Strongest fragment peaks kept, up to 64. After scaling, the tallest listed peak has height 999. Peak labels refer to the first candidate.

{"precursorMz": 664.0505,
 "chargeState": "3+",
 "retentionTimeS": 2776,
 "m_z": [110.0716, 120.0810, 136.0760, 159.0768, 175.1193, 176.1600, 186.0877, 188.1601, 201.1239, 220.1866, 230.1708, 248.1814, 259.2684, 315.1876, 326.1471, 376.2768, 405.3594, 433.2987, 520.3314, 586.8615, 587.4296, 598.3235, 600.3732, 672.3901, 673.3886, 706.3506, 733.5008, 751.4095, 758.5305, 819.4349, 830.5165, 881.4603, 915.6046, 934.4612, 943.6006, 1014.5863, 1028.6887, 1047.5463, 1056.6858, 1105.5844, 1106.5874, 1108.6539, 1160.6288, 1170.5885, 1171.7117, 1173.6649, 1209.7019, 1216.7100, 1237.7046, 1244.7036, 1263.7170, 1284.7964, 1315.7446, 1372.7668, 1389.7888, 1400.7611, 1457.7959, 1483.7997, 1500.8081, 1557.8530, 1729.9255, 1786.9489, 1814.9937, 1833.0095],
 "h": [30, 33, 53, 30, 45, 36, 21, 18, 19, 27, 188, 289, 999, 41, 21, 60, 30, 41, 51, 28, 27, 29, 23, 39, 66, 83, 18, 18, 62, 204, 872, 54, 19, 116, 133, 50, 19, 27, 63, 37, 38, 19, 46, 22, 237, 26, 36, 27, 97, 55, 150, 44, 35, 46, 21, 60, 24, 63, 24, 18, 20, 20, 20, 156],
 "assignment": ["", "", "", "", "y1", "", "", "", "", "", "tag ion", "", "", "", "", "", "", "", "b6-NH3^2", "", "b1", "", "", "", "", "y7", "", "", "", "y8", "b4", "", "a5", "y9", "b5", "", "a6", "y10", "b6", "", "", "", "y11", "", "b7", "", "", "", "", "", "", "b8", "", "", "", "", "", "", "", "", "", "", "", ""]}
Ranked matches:
1. [TMT6plex]-K[TMT6plex]AGDIIN[Deamidated]ISSTAGQR (very strong)
Modified residues: a TMT 6/10/11-plex tag on the N-terminus, a TMT 6/10/11-plex tag on K1 and deamidation on N7
Elemental formula: C79[13C]8H150N22[15N]2O28
Calculated monoisotopic mass: 1989.1260 Da
Precursor error: +1.8 ppm
Backbone bonds with an ion: 7 of 14
Observed mass: 1989.130 Da
Order taken from the database: A2-D4, S9-Q14

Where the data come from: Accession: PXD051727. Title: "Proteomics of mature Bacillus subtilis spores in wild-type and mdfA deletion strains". The sample derives from Bacillus subtilis PY79. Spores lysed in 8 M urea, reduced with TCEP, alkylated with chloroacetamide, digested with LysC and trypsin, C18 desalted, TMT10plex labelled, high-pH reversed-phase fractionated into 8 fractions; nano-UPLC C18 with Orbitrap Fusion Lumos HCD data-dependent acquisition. Sample details: strain: PY79; material: mature spores; extract: high pH reversed-phase peptide fraction; fraction: 5. The digestion used trypsin.